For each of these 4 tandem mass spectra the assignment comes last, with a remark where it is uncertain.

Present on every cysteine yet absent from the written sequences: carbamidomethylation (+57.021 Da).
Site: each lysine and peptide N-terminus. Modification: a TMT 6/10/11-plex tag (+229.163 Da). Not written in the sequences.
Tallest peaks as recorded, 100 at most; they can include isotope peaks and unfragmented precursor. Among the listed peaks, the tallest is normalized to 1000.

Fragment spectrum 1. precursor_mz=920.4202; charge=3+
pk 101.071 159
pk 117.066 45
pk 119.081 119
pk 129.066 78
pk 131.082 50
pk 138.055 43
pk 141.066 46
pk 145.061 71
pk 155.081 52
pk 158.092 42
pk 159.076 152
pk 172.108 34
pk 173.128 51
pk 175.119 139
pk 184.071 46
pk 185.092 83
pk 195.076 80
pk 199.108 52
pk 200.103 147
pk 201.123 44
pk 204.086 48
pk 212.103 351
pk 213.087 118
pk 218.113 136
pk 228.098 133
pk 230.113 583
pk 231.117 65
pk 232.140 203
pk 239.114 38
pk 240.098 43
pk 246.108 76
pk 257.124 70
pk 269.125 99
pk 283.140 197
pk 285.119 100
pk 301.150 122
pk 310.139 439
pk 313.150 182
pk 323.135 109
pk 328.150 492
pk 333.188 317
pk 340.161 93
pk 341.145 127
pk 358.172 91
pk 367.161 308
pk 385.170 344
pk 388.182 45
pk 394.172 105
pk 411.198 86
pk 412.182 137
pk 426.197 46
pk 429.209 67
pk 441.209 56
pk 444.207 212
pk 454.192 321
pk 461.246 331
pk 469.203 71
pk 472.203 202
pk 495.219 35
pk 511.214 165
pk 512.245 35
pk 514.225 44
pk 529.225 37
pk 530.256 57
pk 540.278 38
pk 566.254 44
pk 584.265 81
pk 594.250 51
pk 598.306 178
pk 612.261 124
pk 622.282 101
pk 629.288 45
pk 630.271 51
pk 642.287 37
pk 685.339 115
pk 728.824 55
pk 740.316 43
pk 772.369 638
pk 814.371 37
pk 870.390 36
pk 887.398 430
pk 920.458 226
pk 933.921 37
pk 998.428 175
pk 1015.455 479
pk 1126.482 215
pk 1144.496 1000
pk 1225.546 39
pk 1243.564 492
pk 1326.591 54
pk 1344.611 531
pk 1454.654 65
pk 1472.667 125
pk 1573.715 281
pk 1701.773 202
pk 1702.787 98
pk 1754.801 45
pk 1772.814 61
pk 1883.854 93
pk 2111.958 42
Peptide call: HM[+15.9949]IHEVEHEM[+15.9949]EEYERWTGR - tentative
Peak labels: y1 = 175.119 | y2 = 232.140 | y3 = 333.188 | y15²⁺ = 998.428 | y1-NH3 = 158.092

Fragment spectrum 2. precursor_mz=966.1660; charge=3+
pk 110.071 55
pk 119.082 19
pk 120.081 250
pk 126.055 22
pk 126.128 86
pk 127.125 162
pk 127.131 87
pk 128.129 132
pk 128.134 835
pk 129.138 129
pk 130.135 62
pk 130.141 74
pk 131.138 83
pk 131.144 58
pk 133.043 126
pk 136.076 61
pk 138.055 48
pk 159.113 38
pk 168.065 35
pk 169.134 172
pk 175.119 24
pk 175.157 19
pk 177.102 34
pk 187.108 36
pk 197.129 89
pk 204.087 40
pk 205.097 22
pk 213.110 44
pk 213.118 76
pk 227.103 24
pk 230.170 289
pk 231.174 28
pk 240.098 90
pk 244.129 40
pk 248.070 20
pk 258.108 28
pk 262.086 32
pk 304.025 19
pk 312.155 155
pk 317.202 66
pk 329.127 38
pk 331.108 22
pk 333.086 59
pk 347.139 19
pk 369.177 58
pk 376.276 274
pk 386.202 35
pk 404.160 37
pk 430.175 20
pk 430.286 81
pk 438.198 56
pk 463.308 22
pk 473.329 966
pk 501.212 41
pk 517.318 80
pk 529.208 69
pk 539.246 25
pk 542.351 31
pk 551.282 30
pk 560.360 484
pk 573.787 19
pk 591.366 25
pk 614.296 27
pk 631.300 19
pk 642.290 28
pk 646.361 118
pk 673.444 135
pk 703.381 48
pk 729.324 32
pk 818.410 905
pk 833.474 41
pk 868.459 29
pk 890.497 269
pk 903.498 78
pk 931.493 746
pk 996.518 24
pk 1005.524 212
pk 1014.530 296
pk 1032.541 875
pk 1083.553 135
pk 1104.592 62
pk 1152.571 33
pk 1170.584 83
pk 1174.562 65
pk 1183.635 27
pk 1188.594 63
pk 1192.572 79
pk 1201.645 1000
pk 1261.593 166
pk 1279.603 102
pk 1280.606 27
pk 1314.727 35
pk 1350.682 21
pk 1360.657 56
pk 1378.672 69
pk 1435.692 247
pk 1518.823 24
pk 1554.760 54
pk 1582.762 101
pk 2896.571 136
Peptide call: none found

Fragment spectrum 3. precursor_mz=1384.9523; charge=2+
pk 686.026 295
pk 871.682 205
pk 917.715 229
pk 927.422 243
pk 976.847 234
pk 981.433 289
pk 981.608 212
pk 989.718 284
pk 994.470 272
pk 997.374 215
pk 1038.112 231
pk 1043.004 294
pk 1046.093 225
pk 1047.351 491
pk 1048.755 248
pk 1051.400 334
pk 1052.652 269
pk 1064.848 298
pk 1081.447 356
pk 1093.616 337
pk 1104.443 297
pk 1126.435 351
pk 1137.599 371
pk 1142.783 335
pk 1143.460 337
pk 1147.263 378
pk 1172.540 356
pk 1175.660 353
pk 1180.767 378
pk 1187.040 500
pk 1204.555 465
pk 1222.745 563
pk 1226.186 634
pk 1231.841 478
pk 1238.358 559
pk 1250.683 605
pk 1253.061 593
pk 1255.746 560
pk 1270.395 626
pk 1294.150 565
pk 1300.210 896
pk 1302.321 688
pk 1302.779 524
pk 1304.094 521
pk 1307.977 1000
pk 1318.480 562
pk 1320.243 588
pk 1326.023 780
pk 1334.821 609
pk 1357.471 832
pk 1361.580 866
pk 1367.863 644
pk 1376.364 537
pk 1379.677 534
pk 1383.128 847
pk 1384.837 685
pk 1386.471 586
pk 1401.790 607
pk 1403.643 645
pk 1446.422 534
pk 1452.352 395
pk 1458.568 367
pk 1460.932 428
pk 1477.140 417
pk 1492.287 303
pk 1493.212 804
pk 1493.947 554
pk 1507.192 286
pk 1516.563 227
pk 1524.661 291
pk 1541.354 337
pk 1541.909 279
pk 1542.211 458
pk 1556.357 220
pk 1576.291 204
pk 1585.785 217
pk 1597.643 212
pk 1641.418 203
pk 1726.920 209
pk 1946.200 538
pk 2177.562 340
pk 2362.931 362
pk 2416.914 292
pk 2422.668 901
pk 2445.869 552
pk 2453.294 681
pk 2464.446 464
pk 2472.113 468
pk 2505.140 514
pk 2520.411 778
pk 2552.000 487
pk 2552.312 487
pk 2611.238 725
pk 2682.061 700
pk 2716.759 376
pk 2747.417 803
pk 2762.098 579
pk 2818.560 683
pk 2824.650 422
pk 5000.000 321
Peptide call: unidentified

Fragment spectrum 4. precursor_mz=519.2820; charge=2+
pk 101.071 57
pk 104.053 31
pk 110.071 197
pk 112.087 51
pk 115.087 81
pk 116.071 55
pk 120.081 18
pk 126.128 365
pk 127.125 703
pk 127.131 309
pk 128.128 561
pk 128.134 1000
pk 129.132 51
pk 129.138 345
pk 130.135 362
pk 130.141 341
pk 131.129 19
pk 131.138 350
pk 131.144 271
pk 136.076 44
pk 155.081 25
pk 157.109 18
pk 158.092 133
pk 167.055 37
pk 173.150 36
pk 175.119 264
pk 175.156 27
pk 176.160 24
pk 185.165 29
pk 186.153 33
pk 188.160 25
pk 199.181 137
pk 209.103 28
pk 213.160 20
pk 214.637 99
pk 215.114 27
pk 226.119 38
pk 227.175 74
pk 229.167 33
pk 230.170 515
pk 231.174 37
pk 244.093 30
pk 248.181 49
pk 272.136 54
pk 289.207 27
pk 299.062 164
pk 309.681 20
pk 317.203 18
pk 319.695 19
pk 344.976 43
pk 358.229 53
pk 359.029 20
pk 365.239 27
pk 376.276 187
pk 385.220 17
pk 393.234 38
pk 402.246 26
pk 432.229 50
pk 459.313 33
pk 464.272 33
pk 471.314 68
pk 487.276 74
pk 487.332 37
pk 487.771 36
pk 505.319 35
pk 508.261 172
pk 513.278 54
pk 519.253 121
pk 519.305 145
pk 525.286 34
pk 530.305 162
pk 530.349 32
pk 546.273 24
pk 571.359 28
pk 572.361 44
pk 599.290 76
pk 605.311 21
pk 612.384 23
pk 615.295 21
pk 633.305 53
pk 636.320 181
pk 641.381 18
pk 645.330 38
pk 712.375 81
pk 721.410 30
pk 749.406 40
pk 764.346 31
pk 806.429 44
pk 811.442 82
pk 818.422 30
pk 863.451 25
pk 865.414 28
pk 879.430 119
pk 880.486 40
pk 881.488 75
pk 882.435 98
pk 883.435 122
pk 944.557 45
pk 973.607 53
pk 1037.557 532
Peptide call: YDQLGGR - good
Bonds covered: 6 of 6
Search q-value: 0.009
Residues whose order the peaks leave open: none
Peak labels: y1 = 175.119 | y4 = 402.246 | y5 = 530.305 | y6 = 645.330 | b1 = 393.234 | b2 = 508.261 | b3 = 636.320 | b4 = 749.406 | b5 = 806.429 | b6 = 863.451 | y1-H2O = 157.109 | y1-NH3 = 158.092 | y2-NH3 = 215.114 | y3-NH3 = 272.136 | y4-NH3 = 385.220 | y5-NH3 = 513.278 | a1 = 365.239 | a4 = 721.410 | prec = 1037.557 | imm(Q) = 101.071 | imm(R-NH3) = 112.087 | imm(Y) = 136.076 | intact tag = 230.170 | tag reporter = 126.128 | tag reporter = 127.125 | tag reporter = 127.131 | tag reporter = 128.128 | tag reporter = 128.134 | tag reporter = 129.132 | tag reporter = 129.138 | tag reporter = 130.135 | tag reporter = 130.141 | tag reporter = 131.138 | tag reporter = 131.144 | intact tag isotope = 231.174

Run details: Taxon: Homo sapiens. Peptides were produced with trypsin as the protease. The mass spectrometer was Q Exactive HF-X. The software merged each recognised isotope cluster into one peak at charge 1.